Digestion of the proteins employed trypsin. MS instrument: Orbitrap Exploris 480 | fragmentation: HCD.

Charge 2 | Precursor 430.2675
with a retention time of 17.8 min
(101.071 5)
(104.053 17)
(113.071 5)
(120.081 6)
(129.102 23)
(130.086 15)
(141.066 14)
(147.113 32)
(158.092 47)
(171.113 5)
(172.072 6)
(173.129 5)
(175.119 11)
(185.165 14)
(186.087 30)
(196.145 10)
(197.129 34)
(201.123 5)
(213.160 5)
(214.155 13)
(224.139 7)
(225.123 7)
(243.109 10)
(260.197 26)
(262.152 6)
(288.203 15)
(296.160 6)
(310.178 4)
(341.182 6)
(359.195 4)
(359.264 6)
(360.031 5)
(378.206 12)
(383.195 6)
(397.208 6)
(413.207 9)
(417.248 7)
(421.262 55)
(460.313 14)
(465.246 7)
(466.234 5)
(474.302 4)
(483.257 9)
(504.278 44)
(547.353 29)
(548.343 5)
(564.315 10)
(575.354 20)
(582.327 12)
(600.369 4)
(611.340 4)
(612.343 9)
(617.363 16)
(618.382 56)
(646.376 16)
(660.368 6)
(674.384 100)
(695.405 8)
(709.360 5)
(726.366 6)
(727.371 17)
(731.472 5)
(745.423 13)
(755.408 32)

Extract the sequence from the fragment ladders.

Precursor m/z = 430.2675, charge = 2+, neutral mass = 858.520 Da.

Take water plus a proton (19.018) as the start and read the y series from the C-terminus:
y1 147.113: +128.095 = K
y2 260.197: +113.084 = L/I
y3 359.264: +99.067 = V
y4 460.313: +101.049 = T
y6 618.382: +158.069 = a gap that fits A + S, or G + T (order open)
y7 731.472: +113.090 = L/I
Remaining mass between the last y ion and MH+: 128.06 = Q

These singly charged ions give only part of the sequence: QL<158.069>TVLK. Read L as L or I.

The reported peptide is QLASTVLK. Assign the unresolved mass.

158.069 Da is AS, whose residues add up to 158.069.
Its calculated mass is 858.517 Da, and the precursor gives 858.520.

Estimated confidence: confident, 99%
Assigned peaks:
147.113	y1
260.197	y2
359.264	y3
460.313	y4
618.382	y6
731.472	y7
129.102	y1-H2O
130.086	y1-NH3
600.369	y6-H2O
224.139	b2-H2O
225.123	b2-NH3
296.160	b3-NH3
383.195	b4-NH3
483.257	b5-H2O
582.327	b6-H2O
695.405	b7-H2O
101.071	a1
214.155	a2
421.262	parent-H2O²⁺
359.195	int(ASTV)